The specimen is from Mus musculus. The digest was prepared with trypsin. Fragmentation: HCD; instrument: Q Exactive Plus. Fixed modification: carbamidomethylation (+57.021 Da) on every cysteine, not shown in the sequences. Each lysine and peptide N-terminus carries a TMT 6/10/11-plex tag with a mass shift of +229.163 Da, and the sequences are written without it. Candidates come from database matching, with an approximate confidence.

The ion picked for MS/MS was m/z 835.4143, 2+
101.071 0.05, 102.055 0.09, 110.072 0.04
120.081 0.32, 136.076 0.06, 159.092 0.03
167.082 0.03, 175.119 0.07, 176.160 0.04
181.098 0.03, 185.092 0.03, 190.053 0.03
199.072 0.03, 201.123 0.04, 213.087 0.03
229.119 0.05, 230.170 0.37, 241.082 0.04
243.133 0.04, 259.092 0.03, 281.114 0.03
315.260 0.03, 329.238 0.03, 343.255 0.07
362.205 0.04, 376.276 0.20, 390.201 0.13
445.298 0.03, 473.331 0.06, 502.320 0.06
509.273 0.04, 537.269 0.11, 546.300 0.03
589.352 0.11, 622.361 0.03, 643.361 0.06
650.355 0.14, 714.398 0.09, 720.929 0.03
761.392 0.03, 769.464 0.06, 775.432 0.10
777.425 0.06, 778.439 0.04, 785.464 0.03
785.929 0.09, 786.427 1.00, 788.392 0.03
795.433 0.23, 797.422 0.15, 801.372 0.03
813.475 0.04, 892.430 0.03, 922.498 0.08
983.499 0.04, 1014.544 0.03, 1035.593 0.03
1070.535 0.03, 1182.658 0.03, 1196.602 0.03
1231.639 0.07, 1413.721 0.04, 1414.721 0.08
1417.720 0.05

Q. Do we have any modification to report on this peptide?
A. Modified: yes (phosphorylation on S8).

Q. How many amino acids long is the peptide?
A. Peptide length = 9 residues.

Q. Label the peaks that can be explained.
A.
F immonium 120.081
W immonium 159.092
whole tag 230.170
a1+ 362.205
y1+ 376.276
b1+ 390.201
y2-H3PO4+ 445.298
y3-H3PO4+ 502.320
a2+ 509.273
b2+ 537.269
y4-H3PO4+ 589.352
a3+ 622.361
b3+ 650.355
y5-H3PO4+ 775.432
precursor-H3PO4++ 786.427
b4+ 797.422
y6-H3PO4+ 922.498
b5+ 983.499
b6+ 1070.535
y8-H3PO4+ 1182.658

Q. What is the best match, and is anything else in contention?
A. CFLFWSGS[+79.9663]K (confidence 0.98)

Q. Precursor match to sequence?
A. Expected m/z 835.4143; deviation 0.0 ppm.

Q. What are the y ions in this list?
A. y1.